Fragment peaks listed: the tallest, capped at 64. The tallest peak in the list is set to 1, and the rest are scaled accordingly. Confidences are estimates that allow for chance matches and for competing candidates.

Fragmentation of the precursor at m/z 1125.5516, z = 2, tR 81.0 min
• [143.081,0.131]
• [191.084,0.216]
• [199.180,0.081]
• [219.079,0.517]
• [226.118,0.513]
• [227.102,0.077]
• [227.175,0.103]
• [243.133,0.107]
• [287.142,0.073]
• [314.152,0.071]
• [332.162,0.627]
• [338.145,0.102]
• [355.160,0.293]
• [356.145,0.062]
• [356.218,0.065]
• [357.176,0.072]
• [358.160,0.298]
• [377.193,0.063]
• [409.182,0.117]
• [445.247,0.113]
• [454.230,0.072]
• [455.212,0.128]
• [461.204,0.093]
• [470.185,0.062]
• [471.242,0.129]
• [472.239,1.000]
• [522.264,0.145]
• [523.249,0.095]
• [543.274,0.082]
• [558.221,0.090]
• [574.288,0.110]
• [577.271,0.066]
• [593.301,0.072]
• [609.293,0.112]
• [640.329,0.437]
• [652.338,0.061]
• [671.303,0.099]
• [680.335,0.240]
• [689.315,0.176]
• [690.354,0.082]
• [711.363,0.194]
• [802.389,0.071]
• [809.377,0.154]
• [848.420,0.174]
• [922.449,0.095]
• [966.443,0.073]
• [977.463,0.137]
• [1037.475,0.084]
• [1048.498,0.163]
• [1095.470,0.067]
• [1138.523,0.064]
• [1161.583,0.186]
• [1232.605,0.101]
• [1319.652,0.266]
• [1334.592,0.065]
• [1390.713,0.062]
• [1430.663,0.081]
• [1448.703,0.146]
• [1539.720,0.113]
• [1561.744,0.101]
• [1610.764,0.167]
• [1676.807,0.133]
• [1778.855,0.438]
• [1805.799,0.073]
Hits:
1. SMILEDLESALAEHAPAPQEV | high
Chemical formula: C97H156N24O35S | Monoisotopic mass: 2249.0886 Da | Precursor mass error: +0.0 ppm | Intensity explained: 76% | Backbone bonds with an ion: 15 of 20 | Source protein: Nuclear respiratory factor 1 (NRF1, Q16656)
Fragment annotation:
472.239,y4
543.274,y5
640.329,y6
711.363,y7
848.420,y8
977.463,y9
1048.498,y10
1161.583,y11
1319.652,y13
1448.703,y14
1676.807,y16
219.079,b2
332.162,b3
445.247,b4
574.288,b5
689.315,b6
1539.720,b14
1610.764,b15
1778.855,b17
357.176,y3-H2O
358.160,y3-NH3
454.230,y4-H2O
455.212,y4-NH3
314.152,b3-H2O
671.303,b6-H2O
191.084,a2
199.180,int. IL-CO
226.118,int. PQ
227.175,int. IL
243.133,int. LE
338.145,int. AEH
355.160,int. PQE
356.218,int. ILE
377.193,int. HAPA
409.182,int. AEHA
471.242,int. ILED
523.249,int. PAPQE

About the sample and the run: Species sampled: Homo sapiens. Sample details: clinical group: histologically normal; time: adult; material: B cells; extract: basic reversed-phase peptide fractionation; method: basic reversed-phase fractionation, LTQ Orbitrap Elite; fraction: 12. The fragments were produced by HCD.